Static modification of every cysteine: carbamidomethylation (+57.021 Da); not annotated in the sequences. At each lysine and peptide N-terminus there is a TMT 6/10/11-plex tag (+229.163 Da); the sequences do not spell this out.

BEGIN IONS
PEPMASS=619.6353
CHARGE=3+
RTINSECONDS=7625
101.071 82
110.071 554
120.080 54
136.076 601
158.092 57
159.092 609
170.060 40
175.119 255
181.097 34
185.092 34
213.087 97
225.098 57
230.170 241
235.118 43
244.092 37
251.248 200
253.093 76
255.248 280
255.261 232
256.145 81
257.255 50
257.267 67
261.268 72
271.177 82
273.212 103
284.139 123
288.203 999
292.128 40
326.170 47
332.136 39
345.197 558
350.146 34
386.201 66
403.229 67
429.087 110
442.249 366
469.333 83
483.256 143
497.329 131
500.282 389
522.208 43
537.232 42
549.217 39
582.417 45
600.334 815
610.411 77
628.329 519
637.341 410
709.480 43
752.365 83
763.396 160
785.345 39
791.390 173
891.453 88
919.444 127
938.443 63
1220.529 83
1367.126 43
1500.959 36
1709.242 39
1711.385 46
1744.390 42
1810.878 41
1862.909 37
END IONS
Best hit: DPWYQWDHPDLR (confidence 99%)
Modifications: only the fixed ones | Theoretical neutral mass: 1855.8845 Da | Error: -0.2 ppm | Intensity explained: 79% | Cleavages seen: 11 of 11 | From protein: NADH dehydrogenase [ubiquinone] 1 beta subcomplex subunit 8, mitochondrial (A0A3Q2CFJ2) | Protein's organism: Cyprinodon variegatus | Measured neutral mass: 1855.884 Da | Order not shown by the fragments: none
Fragment ions: 101.071 Imm-Q; 110.071 Imm-H; 136.076 Imm-Y; 158.092 y1-NH3; 159.092 Imm-W; 175.119 y1; 185.092 int. PD-CO; 213.087 int. PD; 225.098 int. DH-CO; 230.170 whole tag; 235.118 int. HP; 253.093 int. DH; 256.145 int. PW-CO; 271.177 y2-NH3; 284.139 int. PW; 288.203 y2; 292.128 int. YQ; 326.170 int. PDL; 345.197 b1; 350.146 int. DHP; 386.201 y3-NH3; 403.229 y3; 442.249 b2; 483.256 y4-NH3; 500.282 y4; 600.334 a3; 628.329 b3; 637.341 y5; 752.365 y6; 763.396 a4; 785.345 b10(2+); 791.390 b4; 891.453 a5; 919.444 b5; 938.443 y7

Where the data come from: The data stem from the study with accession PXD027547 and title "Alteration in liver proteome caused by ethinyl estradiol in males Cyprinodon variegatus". organism=Cyprinodon variegatus. The sample: run type: fraction series; material: liver; sex: male; TMT mix: 5 ethinyl estradiol 100 ng/L pools and 5 solvent control (DMSO) pools; time: 7 days exposure. enzyme=trypsin. Instrument for these spectra: LTQ Orbitrap Elite.